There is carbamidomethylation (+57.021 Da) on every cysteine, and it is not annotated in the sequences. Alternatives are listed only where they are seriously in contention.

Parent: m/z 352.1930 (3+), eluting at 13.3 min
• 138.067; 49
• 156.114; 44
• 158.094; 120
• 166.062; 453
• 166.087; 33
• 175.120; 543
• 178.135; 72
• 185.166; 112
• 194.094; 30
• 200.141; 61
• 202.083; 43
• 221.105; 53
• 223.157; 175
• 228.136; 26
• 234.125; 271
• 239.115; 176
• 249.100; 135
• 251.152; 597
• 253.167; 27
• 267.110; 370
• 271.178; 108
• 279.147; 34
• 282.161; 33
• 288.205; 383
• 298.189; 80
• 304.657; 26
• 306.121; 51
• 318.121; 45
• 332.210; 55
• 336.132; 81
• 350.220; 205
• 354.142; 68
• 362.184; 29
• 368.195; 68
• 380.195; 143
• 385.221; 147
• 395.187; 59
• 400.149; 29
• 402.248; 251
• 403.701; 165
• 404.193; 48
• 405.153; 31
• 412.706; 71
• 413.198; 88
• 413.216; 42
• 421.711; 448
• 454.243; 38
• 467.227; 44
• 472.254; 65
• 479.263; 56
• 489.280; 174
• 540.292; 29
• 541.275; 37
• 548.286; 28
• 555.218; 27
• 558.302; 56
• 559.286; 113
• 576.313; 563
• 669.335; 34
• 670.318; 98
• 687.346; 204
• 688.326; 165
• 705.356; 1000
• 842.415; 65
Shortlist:
1. VIHESSNLR (confidence 99%)
PTMs: none
Molecular formula: C44H75N15O15
Mass error: +0.4 ppm
Intensity explained: 78%
Backbone bonds with an ion: 7 of 8
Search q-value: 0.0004
Fragment matches:
m/z 158.094: y1-NH3
m/z 175.120: y1
m/z 185.166: a2
m/z 200.141: internal NL-CO
m/z 202.083: internal SN
m/z 223.157: internal IH-CO
m/z 228.136: internal NL
m/z 239.115: internal HE-CO
m/z 249.100: internal HE-H2O
m/z 251.152: internal IH
m/z 267.110: internal HE
m/z 271.178: y2-NH3
m/z 288.205: y2
m/z 332.210: b3-H2O
m/z 336.132: internal HES-H2O
m/z 350.220: b3
m/z 354.142: internal HES
m/z 362.184: internal IHE-H2O
m/z 380.195: internal IHE
m/z 385.221: y3-NH3
m/z 402.248: y3
m/z 412.706: y7-H2O 2+
m/z 413.198: y7-NH3 2+
m/z 421.711: y7 2+
m/z 467.227: internal IHES
m/z 472.254: y4-NH3
m/z 479.263: b4
m/z 489.280: y4
m/z 548.286: b5-H2O
m/z 558.302: y5-H2O
m/z 559.286: y5-NH3
m/z 576.313: y5
m/z 687.346: y6-H2O
m/z 688.326: y6-NH3
m/z 705.356: y6
m/z 842.415: y7

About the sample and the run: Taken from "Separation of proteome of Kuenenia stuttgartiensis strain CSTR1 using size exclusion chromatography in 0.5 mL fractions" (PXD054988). Organism: Candidatus Kuenenia stuttgartensis. Experimental condition: run type: fraction series; strain: CSTR1; material: cell extract; extract: size exclusion fraction F18 (0.5 mL); fraction: F18. Protease for the digest: trypsin. For these measurements the instrument was Orbitrap Fusion and fragmentation was done by HCD.